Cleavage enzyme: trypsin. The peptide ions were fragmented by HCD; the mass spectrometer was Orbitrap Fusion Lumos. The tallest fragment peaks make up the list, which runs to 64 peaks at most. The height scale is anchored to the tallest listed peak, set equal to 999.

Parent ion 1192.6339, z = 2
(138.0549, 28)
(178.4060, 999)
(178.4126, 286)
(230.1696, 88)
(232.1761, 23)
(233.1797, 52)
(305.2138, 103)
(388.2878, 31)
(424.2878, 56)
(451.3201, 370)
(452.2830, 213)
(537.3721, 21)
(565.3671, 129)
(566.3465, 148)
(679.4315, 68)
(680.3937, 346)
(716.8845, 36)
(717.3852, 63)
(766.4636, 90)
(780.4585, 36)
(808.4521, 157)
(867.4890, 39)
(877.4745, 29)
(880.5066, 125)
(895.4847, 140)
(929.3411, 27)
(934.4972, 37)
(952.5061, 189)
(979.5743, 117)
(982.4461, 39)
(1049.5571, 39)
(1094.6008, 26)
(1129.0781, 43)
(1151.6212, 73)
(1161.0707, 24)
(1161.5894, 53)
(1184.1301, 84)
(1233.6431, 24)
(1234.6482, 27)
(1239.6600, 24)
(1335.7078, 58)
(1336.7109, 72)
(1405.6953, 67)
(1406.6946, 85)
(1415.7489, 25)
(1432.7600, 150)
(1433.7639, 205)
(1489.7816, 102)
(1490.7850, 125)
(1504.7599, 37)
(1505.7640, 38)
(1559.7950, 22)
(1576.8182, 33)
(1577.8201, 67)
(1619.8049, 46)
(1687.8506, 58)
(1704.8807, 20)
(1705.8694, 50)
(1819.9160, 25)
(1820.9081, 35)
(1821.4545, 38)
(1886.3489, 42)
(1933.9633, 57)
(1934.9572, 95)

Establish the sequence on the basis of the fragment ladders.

Precursor m/z 1192.6339, charge 2+, neutral mass 2383.253 Da.

y ladder from the C-terminus, baseline water + proton = 19.018:
y1 451.3201: +432.3023 = K(+304.21)
y2 566.3465: +115.0264 = D
y3 679.4315: +113.0850 = L/I
y4 766.4636: +87.0321 = S
y5 880.5066: +114.0430 = N
y6 979.5743: +99.0677 = V
y7 1094.6008: +115.0265 = D
y8 1151.6212: +57.0204 = G
y10 1335.7078: +184.0866 = tentatively P + S, order unknown
y11 1432.7600: +97.0522 = P
y12 1489.7816: +57.0216 = G
y13 1576.8182: +87.0366 = S
y14 1704.8807: +128.0625 = Q
From the last y ion to the intact peptide (MH+): 679.38 = an open gap

b series, N-terminal residue first, counted from a proton (1.007):
b1 452.2830: +451.2757 = F with the terminal +304.21
b2 565.3671: +113.0841 = L/I
b3 680.3937: +115.0266 = D
b4 808.4521: +128.0584 = Q
b5 895.4847: +87.0326 = S
b6 952.5061: +57.0214 = G
b7 1049.5571: +97.0510 = P
b9 1233.6431: +184.0860 = tentatively P + S, order unknown
b11 1405.6953: +172.0522 = tentatively D + G, order unknown
b12 1504.7599: +99.0646 = V
b? 1933.9633: +429.2034 = an open gap
Spacing between the final b ion and MH+ minus water: 432.29 = K(+304.21)

Reading, N- to C-terminus: [TMTpro]-FLDQSGP[gap 184.0860]GDVNSLDK[TMTpro] (unresolved stretches are given as masses). L stands for leucine or isoleucine, which have the same mass.

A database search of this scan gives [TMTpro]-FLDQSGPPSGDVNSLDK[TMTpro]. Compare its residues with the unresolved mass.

PS accounts for the 184.0860 gap (calc. 184.085).
Calculated mass 2383.252 Da; observed 2383.253 Da.

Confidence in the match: 99%
Identified fragments:
mz,ion
451.32,y1+
680.39,b3+
452.28,b1+
1433.76,y11+ 13C
952.51,b6+
808.45,b4+
1432.76,y11+
566.35,y2+
895.48,b5+
565.37,b2+
1490.79,y12+ 13C
880.51,y5+
979.57,y6+
305.21,cleaved tag
1489.78,y12+
1934.96,b16+ 13C
766.46,y4+
1406.69,b11+ 13C
1184.13,p-NH3++
1151.62,y8+
1336.71,y10+ 13C
679.43,y3+
1405.70,b11+
717.39,y11++ 13C
1335.71,y10+
1933.96,b16+
424.29,a1+
867.49,a5+
1049.56,b7+
1505.76,b12+ 13C
1504.76,b12+
934.50,b6-H2O+
716.88,y11++
780.46,a4+
1576.82,y13+
877.47,b5-H2O+
1234.65,b9+ 13C
1094.60,y7+
1233.64,b9+
1559.80,y13-NH3+
537.37,a2+
1704.88,y14+